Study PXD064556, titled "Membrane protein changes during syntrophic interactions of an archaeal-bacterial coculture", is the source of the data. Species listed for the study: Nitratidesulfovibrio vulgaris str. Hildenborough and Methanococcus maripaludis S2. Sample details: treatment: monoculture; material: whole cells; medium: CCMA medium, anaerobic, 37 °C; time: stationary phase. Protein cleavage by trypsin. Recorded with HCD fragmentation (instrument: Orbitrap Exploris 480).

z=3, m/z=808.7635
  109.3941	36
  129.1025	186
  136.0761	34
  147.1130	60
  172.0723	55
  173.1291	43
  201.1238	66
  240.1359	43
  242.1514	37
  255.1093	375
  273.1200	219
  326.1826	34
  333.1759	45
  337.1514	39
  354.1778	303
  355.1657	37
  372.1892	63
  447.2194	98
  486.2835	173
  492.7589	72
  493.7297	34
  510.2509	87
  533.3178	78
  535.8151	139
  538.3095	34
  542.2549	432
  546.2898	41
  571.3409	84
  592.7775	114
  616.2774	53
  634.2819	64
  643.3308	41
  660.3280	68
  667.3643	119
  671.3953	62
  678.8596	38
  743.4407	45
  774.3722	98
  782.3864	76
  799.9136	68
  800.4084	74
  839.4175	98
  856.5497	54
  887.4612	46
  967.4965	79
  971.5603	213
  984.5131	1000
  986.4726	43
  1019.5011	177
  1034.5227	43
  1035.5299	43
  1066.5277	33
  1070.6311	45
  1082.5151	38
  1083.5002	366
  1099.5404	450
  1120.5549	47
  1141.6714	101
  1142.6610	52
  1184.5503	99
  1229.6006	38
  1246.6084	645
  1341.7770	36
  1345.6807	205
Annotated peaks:
imm. Y: 136.0761
b3: 242.1514
b9^2: 486.2835
y10^2: 493.7297
b5: 533.3178
b10^2: 535.8151
y11^2: 542.2549
b11^2: 571.3409
y12^2: 592.7775
y7: 667.3643
b13^2: 671.3953
b7: 743.4407
y8: 782.3864
y9: 839.4175
b9: 971.5603
y20-NH3^2: 1019.5011
b10: 1070.6311
y11: 1083.5002
y12-CH4SO: 1120.5549
b11: 1141.6714
y12: 1184.5503
b13: 1341.7770
Candidate: AGIKYPLIDVAVTPM(+15.99)GN(+0.98)GAGHAVR
Assignment confidence: high, 95%
Other contenders: none found
Modifications: oxidation on M15 and deamidation on N17 | Theoretical neutral mass: 2423.2631 Da | Mass error: +2.3 ppm | Share of listed intensity explained: 33% | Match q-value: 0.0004 | Protein: Tetrahydromethanopterin S-methyltransferase subunit H (mtrH, Q6LWY7) | Position in protein: 187-210 | Observed mass: 2423.269 Da | Order taken from the database: A1-I3, K4-Y5, P6-L7, I8-D9, G18-R24